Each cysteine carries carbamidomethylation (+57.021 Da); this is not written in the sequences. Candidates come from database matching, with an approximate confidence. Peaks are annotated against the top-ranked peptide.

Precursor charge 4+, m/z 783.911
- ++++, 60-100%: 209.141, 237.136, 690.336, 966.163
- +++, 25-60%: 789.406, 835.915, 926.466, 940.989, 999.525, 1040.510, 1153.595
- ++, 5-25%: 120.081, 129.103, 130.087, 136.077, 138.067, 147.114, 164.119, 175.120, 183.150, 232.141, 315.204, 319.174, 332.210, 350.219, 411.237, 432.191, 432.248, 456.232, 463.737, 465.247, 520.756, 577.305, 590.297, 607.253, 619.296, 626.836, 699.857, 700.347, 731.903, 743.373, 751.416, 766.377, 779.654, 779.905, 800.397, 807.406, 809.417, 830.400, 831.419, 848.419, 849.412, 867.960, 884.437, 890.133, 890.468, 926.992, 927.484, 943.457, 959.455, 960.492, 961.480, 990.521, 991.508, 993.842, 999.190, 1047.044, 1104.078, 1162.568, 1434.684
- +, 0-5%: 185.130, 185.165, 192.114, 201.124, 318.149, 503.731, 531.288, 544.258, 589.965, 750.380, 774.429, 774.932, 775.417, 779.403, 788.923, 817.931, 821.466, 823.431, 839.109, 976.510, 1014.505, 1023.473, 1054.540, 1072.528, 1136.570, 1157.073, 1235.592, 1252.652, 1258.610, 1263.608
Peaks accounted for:
136.077 → immonium Y
175.120 → y1
201.124 → int. SL
209.141 → a2
232.141 → y2
237.136 → b2
319.174 → y3
332.210 → b3-H2O
350.219 → b3
411.237 → b7 2+
456.232 → y4
463.737 → y8 2+
465.247 → b4
520.756 → y9 2+
577.305 → y10 2+
589.965 → b17 3+
590.297 → b17 3+ isotope
619.296 → y5
626.836 → y11 2+
690.336 → y6
699.857 → b12 2+
731.903 → y13 2+
750.380 → b13 2+
751.416 → y14-H2O 2+
779.403 → parent-H2O 4+
779.654 → parent-NH3 4+
779.905 → parent-NH3 4+ isotope
788.923 → y15 2+
789.406 → y7
807.406 → b15 2+
821.466 → b7
823.431 → y23 3+
835.915 → b16 2+
867.960 → y17 2+
884.437 → b17 2+
890.133 → y25 3+
890.468 → y25 3+ isotope
926.466 → y8
940.989 → b18 2+
966.163 → y27 3+
990.521 → b19 2+
999.190 → y28 3+
999.525 → y28 3+ isotope
1023.473 → y9-NH3
1040.510 → y9
1047.044 → b20 2+
1104.078 → b21 2+
1136.570 → y10-NH3
1153.595 → y10
1252.652 → y11
Sequences that fit:
1) HVLDSLRPYSTETGGGPLVINHVAYHSGR (high)
Explained intensity: 70%
Measured neutral mass: 3131.615 Da
Order not shown by the fragments: S5-L6, P8-E12

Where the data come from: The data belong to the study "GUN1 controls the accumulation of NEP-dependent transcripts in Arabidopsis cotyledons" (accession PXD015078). The origin of the sample is Arabidopsis thaliana. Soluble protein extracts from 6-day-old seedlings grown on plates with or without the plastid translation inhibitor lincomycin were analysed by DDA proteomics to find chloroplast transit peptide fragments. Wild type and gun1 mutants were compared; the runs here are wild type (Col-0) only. Experimental condition: strain: Col-0; genotype: wild type; material: seedlings (cotyledons); treatment: lincomycin; time: 6 days after sowing; extract: soluble protein fraction. Proteolysis: trypsin. Tandem mass spectra were obtained on Q Exactive.